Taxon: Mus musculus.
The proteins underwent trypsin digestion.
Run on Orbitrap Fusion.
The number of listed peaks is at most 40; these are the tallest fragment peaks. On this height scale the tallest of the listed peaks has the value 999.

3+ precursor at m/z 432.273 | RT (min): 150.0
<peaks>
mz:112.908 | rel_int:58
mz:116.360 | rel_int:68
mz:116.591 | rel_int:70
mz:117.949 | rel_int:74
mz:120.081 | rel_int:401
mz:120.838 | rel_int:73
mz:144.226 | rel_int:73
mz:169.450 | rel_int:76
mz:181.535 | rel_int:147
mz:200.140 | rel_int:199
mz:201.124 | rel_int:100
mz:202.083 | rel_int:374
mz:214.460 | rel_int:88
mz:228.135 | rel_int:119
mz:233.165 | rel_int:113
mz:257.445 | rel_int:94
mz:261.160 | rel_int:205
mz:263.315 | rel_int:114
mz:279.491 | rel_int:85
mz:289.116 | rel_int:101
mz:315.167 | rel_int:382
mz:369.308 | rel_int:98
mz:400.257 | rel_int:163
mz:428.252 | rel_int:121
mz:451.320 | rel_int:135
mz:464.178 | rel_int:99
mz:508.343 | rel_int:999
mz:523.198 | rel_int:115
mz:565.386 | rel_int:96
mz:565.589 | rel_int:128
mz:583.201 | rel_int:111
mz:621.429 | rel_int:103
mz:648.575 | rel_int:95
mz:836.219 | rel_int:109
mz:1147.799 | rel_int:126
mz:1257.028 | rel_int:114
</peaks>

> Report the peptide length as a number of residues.
A total of 9 residues.

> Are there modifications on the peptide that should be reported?
Yes, a TMTpro tag on K9.

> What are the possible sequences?
LSNIFVIGK(+304.21) (0.99)

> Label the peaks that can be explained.
120.08 (F immonium); 201.12 (b2); 315.17 (b3); 400.26 (a4); 428.25 (b4); 451.32 (y1); 508.34 (y2); 621.43 (y3)

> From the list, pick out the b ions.
b2, b3 and b4.